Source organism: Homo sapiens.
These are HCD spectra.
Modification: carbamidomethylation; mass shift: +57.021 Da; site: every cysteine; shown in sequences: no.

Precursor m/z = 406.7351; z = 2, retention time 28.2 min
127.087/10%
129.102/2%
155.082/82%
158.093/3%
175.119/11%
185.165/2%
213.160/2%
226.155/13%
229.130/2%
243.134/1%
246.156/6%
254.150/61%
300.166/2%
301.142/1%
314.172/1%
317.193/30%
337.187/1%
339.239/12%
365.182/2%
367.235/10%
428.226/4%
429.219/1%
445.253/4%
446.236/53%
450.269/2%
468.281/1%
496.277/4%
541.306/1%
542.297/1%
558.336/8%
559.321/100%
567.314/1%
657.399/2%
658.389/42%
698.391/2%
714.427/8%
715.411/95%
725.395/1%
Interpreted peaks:
y1: 175.119
y2: 246.156
y3: 317.193
y4: 446.236
y5: 559.321
y6: 658.389
y7: 715.411
b2: 155.082
b3: 254.150
b4: 367.235
b5: 496.277
b6: 567.314
y1-NH3: 158.093
y2-NH3: 229.130
y3-NH3: 300.166
y4-H2O: 428.226
y5-NH3: 542.297
y7-NH3: 698.391
a2: 127.087
a3: 226.155
a4: 339.239
a5: 468.281
internal VL-CO: 185.165
internal VL: 213.160
internal LQ(deam): 243.134
internal LQ(deam)A: 314.172
Best hit: PGVLQ(deam)AAR, very strong, 99%
Modified residues: deamidation on Q5; Calculated mass: 811.4552 Da; Bond coverage: 7 of 7; Stretches of unproven order: none